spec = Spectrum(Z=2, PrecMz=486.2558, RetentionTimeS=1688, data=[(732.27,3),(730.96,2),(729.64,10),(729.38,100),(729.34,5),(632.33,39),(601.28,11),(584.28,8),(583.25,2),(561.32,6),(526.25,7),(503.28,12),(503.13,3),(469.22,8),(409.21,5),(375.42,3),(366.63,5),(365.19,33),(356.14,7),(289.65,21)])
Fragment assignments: y7 at 729.38, y6 at 632.33, y7++ at 365.19, y5 at 503.28, b4 at 469.22, int. PEELG at 526.25, int. PEE at 356.14
Proposed peptide: EIPEELGGK
Confidence: good, 90%
PTMs: none
Formula: C42H70N10O16
Monoisotopic mass: 970.4971 Da
Error: -0.1 ppm
Share of listed intensity explained: 71%
Bonds covered: 3 of 8
Protein match: TonB-linked outer membrane protein, SusC/RagA family (SAMN05444388_10228, A0A1M5IBV6)
Protein's organism: Flavobacterium johnsoniae
Measured neutral mass: 970.497 Da
Residues whose order the peaks leave open: E1-I2, E5-K9

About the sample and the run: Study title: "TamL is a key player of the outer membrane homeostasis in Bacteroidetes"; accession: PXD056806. Source species: Flavobacterium johnsoniae. Recorded for this sample: medium: CYE medium. enzyme=trypsin. Spectra from timsTOF Pro.